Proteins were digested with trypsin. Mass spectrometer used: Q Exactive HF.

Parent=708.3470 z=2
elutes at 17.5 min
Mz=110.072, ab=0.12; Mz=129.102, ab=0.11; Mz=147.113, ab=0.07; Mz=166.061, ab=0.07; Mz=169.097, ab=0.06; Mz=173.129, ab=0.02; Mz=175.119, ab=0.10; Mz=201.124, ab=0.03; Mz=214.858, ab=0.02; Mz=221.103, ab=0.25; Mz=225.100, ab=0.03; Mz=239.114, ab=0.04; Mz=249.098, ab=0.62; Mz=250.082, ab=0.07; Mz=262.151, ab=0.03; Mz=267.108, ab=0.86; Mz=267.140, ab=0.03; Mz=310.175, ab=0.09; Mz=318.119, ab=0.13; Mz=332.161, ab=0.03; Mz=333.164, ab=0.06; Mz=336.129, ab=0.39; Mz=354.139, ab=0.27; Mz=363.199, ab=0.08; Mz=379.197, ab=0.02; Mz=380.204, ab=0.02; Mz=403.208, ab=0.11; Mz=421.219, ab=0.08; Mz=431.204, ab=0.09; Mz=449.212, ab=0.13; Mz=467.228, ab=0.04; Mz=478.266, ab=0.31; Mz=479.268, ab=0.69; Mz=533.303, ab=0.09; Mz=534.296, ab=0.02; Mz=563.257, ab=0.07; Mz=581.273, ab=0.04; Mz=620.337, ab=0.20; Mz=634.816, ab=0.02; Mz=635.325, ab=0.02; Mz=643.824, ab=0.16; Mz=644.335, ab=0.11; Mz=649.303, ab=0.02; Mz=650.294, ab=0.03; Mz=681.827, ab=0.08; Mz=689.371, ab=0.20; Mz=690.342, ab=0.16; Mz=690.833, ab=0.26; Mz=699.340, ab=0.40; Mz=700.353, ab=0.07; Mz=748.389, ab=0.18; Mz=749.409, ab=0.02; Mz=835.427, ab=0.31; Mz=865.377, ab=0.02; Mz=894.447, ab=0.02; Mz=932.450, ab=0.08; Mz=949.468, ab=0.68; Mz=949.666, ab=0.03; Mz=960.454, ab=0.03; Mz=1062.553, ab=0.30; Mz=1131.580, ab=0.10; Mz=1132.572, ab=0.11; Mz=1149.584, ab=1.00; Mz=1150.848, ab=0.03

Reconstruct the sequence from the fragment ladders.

A precursor at m/z 708.3470 with charge 2+ means a neutral mass of 1414.679 Da.

y ions: C-terminus first, starting mass water plus a proton (19.018):
y1 175.119: +156.101 = R
y2 262.151: +87.032 = S
y3 363.199: +101.048 = T
y5 533.303: +170.104 = a gap, perhaps A + V, or G + L/I
y6 620.337: +87.034 = S
y7 748.389: +128.052 = Q
y8 835.427: +87.038 = S
y9 949.468: +114.041 = N
y10 1062.553: +113.085 = L/I
y11 1149.584: +87.031 = S
From the end of the y ladder to the whole peptide (MH+): 266.10 = a gap, perhaps E + H

Stepping through the b ions from the N-terminus, beginning from a proton (1.007):
b2 267.108: +266.101 = a gap, perhaps E + H
b3 354.139: +87.031 = S
b4 467.228: +113.089 = L/I
b5 581.273: +114.045 = N

Putting the steps together: <gap 266.101>SLNSQS<gap 170.104>TSR. This is not a full sequence. L stands for leucine or isoleucine, which have the same mass.

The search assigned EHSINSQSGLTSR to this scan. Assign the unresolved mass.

266.101 = EH (calculated 266.102)
170.104 = GL (calculated 170.106)
The whole peptide comes to 1414.680 Da, against 1414.679 measured.

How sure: 0.99
Peaks accounted for:
y11	1149.584
b2	267.108
y9	949.468
b2-H2O	249.098
precursor-H2O^2+	699.340
b3-H2O	336.129
y8	835.427
y10	1062.553
b3	354.139
y6	620.337
y7	748.389
y12^2+	643.824
b4-H2O	449.212
imm H	110.072
y11-NH3	1132.572
y11-H2O	1131.580
y1	175.119
y5	533.303
y9-NH3	932.450
y3	363.199
b5-H2O	563.257
b5	581.273
a2	239.114
b4	467.228
internal-SI	201.124
b6-H2O	650.294
internal-HS	225.100
y2	262.151
internal-SI-CO	173.129
y12-H2O^2+	634.816
b8-H2O	865.377